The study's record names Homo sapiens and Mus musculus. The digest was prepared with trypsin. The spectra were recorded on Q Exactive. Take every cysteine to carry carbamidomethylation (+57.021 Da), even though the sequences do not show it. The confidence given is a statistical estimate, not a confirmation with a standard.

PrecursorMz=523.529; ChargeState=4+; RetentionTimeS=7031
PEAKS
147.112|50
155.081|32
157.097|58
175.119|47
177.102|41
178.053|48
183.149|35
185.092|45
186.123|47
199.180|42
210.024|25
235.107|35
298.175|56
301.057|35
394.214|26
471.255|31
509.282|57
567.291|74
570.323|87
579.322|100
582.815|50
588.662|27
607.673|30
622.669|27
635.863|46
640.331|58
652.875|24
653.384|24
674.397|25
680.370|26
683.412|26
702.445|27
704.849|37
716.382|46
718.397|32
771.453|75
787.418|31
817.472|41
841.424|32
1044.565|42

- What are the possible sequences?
  NVKEVLEDFAEDGEKKIK
Probability correct: 99%
Other candidates: none in contention

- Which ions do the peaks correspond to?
  147.11 [y1], 186.12 [a2], 471.26 [b4], 509.28 [y9++], 570.32 [b5], 582.82 [y10++], 640.33 [y11++], 683.41 [b6], 702.45 [y6], 704.85 [y12++], 817.47 [y7]

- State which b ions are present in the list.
  b4, b5 and b6.